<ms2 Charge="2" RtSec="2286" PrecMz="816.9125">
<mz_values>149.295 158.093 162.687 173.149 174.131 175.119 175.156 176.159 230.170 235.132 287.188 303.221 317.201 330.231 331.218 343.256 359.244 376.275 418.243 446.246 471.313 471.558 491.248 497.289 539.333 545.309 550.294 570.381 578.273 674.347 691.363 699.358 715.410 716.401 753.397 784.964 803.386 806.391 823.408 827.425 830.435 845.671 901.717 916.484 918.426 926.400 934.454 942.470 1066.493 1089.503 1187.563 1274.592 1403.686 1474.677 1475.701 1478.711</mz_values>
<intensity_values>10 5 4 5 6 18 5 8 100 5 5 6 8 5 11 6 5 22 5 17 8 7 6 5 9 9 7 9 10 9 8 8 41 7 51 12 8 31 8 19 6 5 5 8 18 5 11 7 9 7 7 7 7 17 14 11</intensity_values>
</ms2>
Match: (+229.16)-TC(+57.02)SLDQC(+57.02)YK(+229.16)
Posterior probability: 99%
Calculated monoisotopic mass: 1631.8053 Da; Matched intensity: 38%; Backbone bonds with an ion: 8 of 8; Measured neutral mass: 1631.810 Da; Residues whose order the peaks leave open: none
Annotated peaks: 230.170 whole tag, 303.221 a1+, 331.218 b1+, 359.244 y1-NH3+, 376.275 y1+, 491.248 b2+, 539.333 y2+, 550.294 a3+, 578.273 b3+, 691.363 b4+, 699.358 y3+, 806.391 b5+, 827.425 y4+, 934.454 b6+, 942.470 y5+

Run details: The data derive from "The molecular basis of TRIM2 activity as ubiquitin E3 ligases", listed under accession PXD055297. The study's record names Homo sapiens and Mus musculus. Recorded for this sample: method: TMT isobaric labelling, high pH reversed-phase fractionation, nanoLC-MS/MS DDA; fraction: fraction 11. Protease for the digest: trypsin. Precursor fragmentation: HCD.